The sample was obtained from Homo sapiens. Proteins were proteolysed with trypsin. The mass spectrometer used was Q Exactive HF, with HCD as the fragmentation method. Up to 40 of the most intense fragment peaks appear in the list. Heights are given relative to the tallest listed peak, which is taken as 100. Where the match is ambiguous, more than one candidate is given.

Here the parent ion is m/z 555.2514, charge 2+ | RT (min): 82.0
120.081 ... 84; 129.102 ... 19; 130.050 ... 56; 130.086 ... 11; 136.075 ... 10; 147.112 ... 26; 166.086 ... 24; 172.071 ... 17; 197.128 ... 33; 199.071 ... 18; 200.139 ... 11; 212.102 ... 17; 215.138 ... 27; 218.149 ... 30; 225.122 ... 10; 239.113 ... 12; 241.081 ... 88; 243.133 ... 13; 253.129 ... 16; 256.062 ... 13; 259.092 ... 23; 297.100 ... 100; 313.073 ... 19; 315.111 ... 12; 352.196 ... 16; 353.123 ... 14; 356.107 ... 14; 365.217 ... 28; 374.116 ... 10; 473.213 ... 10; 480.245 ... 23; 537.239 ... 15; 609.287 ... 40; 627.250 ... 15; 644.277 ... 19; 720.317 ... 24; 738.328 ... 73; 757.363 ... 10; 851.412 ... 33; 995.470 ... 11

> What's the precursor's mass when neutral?
It comes to 1108.488 Da, via (m/z − 1.00728) × 2.

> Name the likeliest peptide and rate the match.
1. (ac)-SELEEDFAK [0.99]

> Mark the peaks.
| m/z | ion |
|---|---|
| 147.11 | y1 |
| 218.15 | y2 |
| 365.22 | y3 |
| 480.25 | y4 |
| 609.29 | y5 |
| 738.33 | y6 |
| 851.41 | y7 |
| 130.05 | b1 |
| 259.09 | b2 |
| 129.10 | y1-H2O |
| 130.09 | y1-NH3 |
| 200.14 | y2-H2O |
| 720.32 | y6-H2O |
| 241.08 | b2-H2O |
| 215.14 | internal-EL-CO |
| 225.12 | internal-EL-H2O |
| 243.13 | internal-EL |
| 356.11 | internal-EED-H2O |
| 374.12 | internal-EED |
| 120.08 | Imm-F |

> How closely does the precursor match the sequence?
Error in ppm: -3.8 (calculated m/z 555.2535).